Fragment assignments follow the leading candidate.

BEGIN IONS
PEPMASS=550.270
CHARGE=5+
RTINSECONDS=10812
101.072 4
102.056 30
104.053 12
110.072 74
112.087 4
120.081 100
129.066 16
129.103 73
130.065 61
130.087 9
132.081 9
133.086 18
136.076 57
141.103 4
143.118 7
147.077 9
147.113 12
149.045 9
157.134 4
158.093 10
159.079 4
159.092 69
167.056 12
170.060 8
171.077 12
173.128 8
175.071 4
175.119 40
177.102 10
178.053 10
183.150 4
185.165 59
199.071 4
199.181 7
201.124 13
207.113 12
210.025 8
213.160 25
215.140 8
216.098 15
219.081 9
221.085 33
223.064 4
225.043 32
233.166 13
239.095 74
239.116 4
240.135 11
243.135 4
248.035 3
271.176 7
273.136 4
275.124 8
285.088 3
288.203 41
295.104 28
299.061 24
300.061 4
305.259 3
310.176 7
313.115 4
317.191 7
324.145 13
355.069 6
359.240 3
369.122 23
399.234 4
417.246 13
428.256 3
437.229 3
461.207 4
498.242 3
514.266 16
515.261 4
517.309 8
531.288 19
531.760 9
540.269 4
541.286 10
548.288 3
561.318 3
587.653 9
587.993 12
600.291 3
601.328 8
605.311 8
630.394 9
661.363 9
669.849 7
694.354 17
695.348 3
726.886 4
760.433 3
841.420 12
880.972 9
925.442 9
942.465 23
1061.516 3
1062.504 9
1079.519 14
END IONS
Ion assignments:
m/z 120.081: imm. F
m/z 110.072: imm. H
m/z 159.092: imm. W
m/z 185.165: a2
m/z 136.076: imm. Y
m/z 288.203: y2
m/z 175.119: y1
m/z 102.056: imm. E
m/z 213.160: b2
m/z 942.465: y7
m/z 531.288: y4
m/z 694.354: y5
m/z 514.266: y4-17
m/z 216.098: int. TN
m/z 1079.519: y8
m/z 201.124: int. VT
m/z 324.145: int. WH
m/z 417.246: y3
m/z 841.420: y6
m/z 104.053: imm. M
m/z 158.093: y1-17
m/z 1062.504: y8-17
m/z 531.760: y8-17^2
m/z 925.442: y7-17
m/z 215.140: int. EL-28
m/z 173.128: int. VT-28
m/z 275.124: int. HH
m/z 271.176: y2-17
m/z 461.207: int. WHH
m/z 540.269: y8^2
m/z 112.087: imm. R-17
m/z 243.135: int. EL
m/z 239.116: int. HT
m/z 399.234: y3-18
m/z 437.229: int. IWH
m/z 1061.516: y8-18
m/z 600.291: y9-17^2
m/z 428.256: b4
Candidate peptides:
* IVTNWDDMEKIWHHTFYNELR: 0.90
Matched intensity: 51%; Backbone bonds with an ion: 10 of 20; Neutral mass: 2746.314 Da; Order not shown by the fragments: I1-V2, T3-N4, W5-H13

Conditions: Material from Homo sapiens was analysed. Recorded for this sample: material: peripheral blood mononuclear cells; treatment: untreated control; extract: nuclear proteins; method: Q Exactive LC-MS/MS. Peptide fragmentation: HCD.